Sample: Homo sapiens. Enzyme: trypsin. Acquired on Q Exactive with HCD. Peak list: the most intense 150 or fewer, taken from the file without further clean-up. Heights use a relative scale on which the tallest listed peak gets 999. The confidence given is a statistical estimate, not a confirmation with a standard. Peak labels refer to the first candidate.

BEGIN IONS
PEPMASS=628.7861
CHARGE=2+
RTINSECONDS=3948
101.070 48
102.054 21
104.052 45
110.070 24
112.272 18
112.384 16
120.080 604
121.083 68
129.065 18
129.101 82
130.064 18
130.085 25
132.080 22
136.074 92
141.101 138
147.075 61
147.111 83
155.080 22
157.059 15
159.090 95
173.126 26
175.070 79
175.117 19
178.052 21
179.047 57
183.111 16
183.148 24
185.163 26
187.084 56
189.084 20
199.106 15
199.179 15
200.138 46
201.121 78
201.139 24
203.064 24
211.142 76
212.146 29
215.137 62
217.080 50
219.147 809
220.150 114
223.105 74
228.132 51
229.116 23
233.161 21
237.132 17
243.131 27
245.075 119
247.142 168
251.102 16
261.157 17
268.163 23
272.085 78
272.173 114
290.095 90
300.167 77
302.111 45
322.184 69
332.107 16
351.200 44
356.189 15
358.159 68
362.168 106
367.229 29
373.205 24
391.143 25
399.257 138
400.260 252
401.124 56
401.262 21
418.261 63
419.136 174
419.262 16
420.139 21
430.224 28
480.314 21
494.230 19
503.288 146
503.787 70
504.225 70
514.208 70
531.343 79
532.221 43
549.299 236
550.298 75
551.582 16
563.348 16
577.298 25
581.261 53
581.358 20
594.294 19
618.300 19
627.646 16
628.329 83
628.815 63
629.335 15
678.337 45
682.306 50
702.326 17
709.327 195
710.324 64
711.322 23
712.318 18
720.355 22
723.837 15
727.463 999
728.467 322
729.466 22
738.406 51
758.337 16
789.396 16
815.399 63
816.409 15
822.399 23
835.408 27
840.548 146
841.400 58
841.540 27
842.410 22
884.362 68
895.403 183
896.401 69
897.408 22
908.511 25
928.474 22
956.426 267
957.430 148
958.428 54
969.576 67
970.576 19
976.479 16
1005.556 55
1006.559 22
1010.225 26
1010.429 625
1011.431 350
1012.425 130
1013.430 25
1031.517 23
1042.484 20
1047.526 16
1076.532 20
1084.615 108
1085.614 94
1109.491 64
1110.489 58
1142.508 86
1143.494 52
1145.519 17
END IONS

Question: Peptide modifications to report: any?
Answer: Yes. Modification entry: carbamidomethylation on C5.

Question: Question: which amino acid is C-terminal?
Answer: Lysine (K).

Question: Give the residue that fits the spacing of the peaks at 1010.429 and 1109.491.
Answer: A gap of 99.062 fits valine (V), residue mass 99.068.

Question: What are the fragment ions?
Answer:
y(1)+ 147.111
y(3)+ 351.200
y(5)+ 549.299
y(6)+ 709.327
y(7)+ 895.403
y(8)+ 1010.429
y(9)+ 1109.491
b(2)+ 247.142
b(3)+ 362.168
y(1)-H2O+ 129.101
y(1)-NH3+ 130.085
a(2)+ 219.147
imm F 120.080
imm W 159.090
imm F isotope 121.083
a(2)+ isotope 220.150
y(5)+ isotope 550.298
y(7)+ isotope 896.401
y(7)+ 2nd isotope 897.408
y(8)+ isotope 1011.431
y(9)+ isotope 1110.489

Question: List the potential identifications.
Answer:
- FVDWC[Carbamidomethyl]PTGFK - 0.99

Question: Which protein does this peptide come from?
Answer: Tubulin alpha chain-like 3 (TUBAL3, A6NHL2), residues 350 to 359; number of other genes with the same peptide: 7.

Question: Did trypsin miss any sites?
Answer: None.